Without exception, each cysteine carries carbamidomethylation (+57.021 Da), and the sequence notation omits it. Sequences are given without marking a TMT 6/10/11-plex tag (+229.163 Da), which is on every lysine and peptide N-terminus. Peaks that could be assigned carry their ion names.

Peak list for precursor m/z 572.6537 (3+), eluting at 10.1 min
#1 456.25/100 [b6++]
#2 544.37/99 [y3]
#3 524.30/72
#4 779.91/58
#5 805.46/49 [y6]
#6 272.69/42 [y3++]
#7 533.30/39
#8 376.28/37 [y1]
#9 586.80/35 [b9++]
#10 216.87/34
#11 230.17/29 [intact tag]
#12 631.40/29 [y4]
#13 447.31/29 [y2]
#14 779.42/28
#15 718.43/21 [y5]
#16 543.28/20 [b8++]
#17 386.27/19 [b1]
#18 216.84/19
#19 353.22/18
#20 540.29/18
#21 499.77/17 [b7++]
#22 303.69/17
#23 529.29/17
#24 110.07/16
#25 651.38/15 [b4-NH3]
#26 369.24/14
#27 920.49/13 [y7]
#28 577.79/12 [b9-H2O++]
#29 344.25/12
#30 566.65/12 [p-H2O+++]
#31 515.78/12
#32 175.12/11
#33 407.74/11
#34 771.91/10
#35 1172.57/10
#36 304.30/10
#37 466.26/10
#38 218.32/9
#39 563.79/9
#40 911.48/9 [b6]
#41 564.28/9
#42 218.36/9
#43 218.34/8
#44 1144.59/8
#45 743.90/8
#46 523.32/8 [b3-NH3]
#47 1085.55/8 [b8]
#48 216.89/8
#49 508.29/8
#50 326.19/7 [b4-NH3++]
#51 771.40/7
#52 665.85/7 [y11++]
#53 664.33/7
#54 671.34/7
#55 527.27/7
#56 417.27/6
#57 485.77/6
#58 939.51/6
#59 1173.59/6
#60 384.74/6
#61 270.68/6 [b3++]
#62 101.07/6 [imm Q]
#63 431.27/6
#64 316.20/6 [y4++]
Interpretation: RPGQQDSSSPAK
ID confidence: confident
Molecular formula: C66[13C]8H124N20[15N]2O24; Monoisotopic mass: 1714.9368 Da; Bond coverage: 9 of 11; Residues the ladder does not order: P2-G3

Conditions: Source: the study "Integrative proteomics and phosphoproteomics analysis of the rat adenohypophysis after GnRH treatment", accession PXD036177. The sample derives from Rattus norvegicus. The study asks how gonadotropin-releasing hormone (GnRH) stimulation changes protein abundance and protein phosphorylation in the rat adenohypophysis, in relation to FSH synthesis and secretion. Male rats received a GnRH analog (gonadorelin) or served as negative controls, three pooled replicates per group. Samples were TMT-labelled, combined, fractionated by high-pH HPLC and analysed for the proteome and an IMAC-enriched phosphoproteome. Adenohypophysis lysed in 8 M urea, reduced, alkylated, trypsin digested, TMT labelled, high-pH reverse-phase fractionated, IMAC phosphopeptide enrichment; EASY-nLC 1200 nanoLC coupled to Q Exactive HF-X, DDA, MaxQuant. Recorded for this sample: material: adenohypophysis; multiplexed conditions: negative control and GnRH (gonadorelin) treated. The digest was prepared with trypsin. Peptides were fragmented with HCD.